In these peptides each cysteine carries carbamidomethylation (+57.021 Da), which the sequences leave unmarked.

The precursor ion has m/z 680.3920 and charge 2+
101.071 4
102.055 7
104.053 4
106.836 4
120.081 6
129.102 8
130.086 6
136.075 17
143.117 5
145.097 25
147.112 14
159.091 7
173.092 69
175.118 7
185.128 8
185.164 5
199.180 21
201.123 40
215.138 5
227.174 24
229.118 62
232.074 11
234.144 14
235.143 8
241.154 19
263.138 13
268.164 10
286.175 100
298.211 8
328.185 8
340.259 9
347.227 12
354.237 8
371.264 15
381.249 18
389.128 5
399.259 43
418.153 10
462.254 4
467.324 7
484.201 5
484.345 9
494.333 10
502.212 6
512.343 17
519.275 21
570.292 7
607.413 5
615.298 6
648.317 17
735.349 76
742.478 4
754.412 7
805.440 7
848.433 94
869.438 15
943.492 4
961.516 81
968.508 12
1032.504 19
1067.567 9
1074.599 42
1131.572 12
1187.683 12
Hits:
1. TALLLLSEGDLSK [confident, 99%]
Elemental formula: C60H106N14O21; Error: +2.8 ppm; Matched intensity: 72%; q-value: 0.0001; Order taken from the database: T1-A2
Fragment assignments:
147.112 y1
234.144 y2
347.227 y3
462.254 y4
519.275 y5
648.317 y6
735.349 y7
848.433 y8
961.516 y9
1074.599 y10
1187.683 y11
173.092 b2
286.175 b3
399.259 b4
512.343 b5
129.102 y1-18
130.086 y1-17
268.164 b3-18
381.249 b4-18
494.333 b5-18
607.413 b6-18
145.097 a2
371.264 a4
484.345 a5
185.128 int(AL)
199.180 int(LL-28)
201.123 int(LS)
227.174 int(LL)
298.211 int(ALL)
340.259 int(LLL)
389.128 int(SEGD)
102.055 imm(E)
Apparently also in the isolation window: VEVYDAIM(ox)YLK (2+), giving b2 229.118, b3 328.185, y4 570.292, y6 754.412, y7 869.438, y8 1032.504, y9 1131.572

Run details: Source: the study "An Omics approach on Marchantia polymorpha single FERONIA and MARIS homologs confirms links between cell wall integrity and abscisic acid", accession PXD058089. Sample source (organism): Marchantia polymorpha. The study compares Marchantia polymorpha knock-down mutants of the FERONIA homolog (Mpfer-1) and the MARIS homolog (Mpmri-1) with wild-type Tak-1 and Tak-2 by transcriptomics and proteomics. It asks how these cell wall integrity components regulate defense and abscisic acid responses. Protease used: trypsin. MS instrument: Q Exactive Plus | fragmentation: HCD.